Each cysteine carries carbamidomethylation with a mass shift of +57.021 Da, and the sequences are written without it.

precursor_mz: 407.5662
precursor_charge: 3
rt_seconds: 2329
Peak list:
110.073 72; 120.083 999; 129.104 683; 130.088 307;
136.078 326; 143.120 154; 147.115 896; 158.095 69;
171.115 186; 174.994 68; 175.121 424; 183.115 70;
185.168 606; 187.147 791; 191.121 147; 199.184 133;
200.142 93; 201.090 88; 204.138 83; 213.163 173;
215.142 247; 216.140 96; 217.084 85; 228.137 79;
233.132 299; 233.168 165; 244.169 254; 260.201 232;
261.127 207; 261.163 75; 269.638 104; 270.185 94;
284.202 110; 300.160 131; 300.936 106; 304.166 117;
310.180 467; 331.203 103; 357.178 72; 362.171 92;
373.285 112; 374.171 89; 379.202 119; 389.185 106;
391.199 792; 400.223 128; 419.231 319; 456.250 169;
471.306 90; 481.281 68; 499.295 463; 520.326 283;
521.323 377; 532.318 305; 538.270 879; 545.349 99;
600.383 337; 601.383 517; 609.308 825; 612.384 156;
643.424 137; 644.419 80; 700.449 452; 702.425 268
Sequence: AKAEVLAFSER
Confidence: 99%
Also possible: none
PTMs: none | Elemental formula: C54H89N15O17 | Matched intensity: 34% | Backbone bonds with an ion: 8 of 10 | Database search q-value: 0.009 | Observed mass: 1219.677 Da
Marked peaks: 120.083 F immonium | 158.095 y1-NH3+ | 175.121 y1+ | 183.115 b2-NH3+ | 200.142 b2+ | 261.127 y4-NH3++ | 269.638 y4++ | 300.160 int(AEV) | 304.166 y2+ | 374.171 y3-NH3+ | 391.199 y3+ | 400.223 b4+ | 481.281 b5-H2O+ | 499.295 b5+ | 538.270 y4+ | 609.308 y5+ | 612.384 b6+
Further peaks fit a co-eluting peptide: IGIIGASGK (2+), giving 147.115 y1+ | 171.115 b2+ | 204.138 y2+ | 284.202 b3+ | 419.231 y5+ | 532.318 y6+ | 702.425 y8+

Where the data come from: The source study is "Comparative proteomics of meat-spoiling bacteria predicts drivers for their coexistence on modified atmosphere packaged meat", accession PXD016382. Experimental condition: material: bacterial cells; medium: meat simulation medium; time: exponential growth phase. Digestion of the proteins employed trypsin. Instrument = Q Exactive HF-X; fragmentation = HCD.